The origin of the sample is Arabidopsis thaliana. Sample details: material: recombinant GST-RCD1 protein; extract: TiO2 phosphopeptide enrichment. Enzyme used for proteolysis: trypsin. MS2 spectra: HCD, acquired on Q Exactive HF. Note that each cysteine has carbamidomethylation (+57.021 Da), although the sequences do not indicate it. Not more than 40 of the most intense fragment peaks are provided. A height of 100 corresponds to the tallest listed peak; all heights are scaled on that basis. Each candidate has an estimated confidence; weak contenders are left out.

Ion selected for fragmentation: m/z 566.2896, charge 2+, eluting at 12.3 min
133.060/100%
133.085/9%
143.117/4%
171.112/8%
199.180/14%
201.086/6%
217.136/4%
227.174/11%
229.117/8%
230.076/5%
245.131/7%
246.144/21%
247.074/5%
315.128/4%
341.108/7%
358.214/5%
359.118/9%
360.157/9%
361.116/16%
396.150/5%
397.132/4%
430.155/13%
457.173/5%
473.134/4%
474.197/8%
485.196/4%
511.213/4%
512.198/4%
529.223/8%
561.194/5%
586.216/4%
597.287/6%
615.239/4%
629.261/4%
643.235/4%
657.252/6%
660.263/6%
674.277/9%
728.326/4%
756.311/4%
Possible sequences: {"VAENDMLLIN": "99%"}
Mods: none
Chemical formula: C48H82N12O17S
Share of listed intensity explained: 79%
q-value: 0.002
Peptide ends: one end was not made by the enzyme
Assignments:
133.060: y1
246.144: y2
361.116: int NDM
199.180: int LL-CO
430.155: int AEND
227.174: int LL
360.157: int DML
359.118: int END
229.117: y2-NH3
529.223: b5
171.112: b2
474.197: int NDML
245.131: int ML
341.108: int END-H2O
660.263: b6
201.086: int AE
230.076: int ND
358.214: int MLL
247.074: int DM
512.198: b5-NH3
315.128: int AEN
643.235: b6-NH3
143.117: a2
217.136: int ML-CO
511.213: b5-H2O